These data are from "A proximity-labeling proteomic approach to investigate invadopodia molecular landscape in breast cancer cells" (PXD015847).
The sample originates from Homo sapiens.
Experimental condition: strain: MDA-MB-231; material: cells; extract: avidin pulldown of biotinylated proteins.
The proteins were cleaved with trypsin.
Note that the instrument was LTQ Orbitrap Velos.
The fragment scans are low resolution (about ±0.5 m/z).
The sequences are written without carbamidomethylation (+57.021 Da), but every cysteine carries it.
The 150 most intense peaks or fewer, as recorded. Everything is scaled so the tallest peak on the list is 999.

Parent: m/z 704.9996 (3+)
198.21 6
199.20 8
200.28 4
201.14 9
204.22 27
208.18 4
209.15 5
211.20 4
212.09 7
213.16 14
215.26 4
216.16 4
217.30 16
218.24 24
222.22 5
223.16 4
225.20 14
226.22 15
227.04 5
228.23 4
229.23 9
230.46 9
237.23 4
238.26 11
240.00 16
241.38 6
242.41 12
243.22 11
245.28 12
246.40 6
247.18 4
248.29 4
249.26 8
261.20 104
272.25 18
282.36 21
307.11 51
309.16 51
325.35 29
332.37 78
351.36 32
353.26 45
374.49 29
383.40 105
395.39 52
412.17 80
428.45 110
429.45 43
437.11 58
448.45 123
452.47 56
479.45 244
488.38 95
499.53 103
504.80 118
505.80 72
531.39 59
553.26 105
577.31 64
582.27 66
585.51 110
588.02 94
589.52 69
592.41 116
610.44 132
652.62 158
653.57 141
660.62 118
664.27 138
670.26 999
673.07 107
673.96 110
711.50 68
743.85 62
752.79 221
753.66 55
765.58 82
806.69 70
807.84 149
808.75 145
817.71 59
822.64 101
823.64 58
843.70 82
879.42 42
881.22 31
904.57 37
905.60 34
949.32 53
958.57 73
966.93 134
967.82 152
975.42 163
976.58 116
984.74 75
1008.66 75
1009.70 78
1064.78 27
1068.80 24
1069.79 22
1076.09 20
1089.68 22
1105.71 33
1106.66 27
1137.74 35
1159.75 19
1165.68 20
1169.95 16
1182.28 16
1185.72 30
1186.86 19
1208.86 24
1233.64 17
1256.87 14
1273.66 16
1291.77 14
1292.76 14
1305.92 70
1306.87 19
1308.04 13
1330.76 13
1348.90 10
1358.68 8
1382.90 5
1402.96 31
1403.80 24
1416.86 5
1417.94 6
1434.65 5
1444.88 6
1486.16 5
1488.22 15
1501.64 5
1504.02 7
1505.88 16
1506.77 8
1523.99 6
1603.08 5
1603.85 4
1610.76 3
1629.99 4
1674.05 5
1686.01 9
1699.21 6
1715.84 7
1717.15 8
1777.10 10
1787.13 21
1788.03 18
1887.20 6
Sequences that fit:
- ASGDKETPPAEGEGHEAPIAK, carrying a sodium ion in place of a proton (+21.982 Da) at an undetermined site: 0.90
Source protein: SH3 and PX domain-containing protein 2A (SH3PXD2A, Q5TCZ1)
Protein positions: 355-375
Neutral mass: 2111.977 Da
Explained peaks: 218.24 (y2), 353.26 (b4), 383.40 (y7++), 412.17 (y8++), 428.45 (y4), 429.45 (y4 13C), 499.53 (y5), 504.80 (y10++), 553.26 (b11++), 588.02 (y17+++), 592.41 (b6-H2O), 610.44 (b6), 652.62 (y19+++), 711.50 (b7), 752.79 (y15++), 765.58 (y7), 822.64 (y8), 823.64 (y8 13C), 843.70 (b17++), 881.22 (y17++), 905.60 (b9), 958.57 (b10-H2O), 975.42 (b20-H2O++ or b20-NH3++), 1008.66 (y10), 1105.71 (b11), 1106.66 (b11 13C), 1137.74 (y11), 1208.86 (y12), 1305.92 (y13), 1306.87 (y13 13C), 1402.96 (y14), 1403.80 (y14 13C)